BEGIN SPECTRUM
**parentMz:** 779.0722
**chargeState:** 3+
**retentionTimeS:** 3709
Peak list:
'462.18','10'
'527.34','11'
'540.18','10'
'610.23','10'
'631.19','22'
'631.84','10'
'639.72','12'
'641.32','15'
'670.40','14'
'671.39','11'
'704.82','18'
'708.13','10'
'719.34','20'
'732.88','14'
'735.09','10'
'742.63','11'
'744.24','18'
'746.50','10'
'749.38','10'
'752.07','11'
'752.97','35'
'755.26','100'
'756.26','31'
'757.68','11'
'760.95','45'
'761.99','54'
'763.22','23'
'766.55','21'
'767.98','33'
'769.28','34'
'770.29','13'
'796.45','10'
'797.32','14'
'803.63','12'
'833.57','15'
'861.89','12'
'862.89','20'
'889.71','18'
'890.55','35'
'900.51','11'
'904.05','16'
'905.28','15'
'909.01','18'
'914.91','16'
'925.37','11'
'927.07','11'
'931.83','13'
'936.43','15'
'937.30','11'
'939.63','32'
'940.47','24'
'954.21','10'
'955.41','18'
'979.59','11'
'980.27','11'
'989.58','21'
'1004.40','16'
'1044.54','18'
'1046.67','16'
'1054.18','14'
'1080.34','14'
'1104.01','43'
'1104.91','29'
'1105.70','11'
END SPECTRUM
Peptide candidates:
1) KDDVVLVEGVLDSAKEEYAQK: fairly high
PTMs: none
Cleavages seen: 8 of 20
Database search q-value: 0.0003
Precursor neutral mass: 2334.195 Da
Order not shown by the fragments: D3-V4, V5-L6, L11-K21
Annotation: y11++ 641.32, b6 670.40, y13++ 719.34, y6-H2O 749.38, b7 769.28, b7 iso1 770.29, y15++ 833.57, y17++ 939.63, b9 955.41, y19++ 1046.67, y20++ 1104.01

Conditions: The sample was digested using trypsin. Fragmentation method: CID. Fragment masses are of low resolution, good to about 0.5 m/z.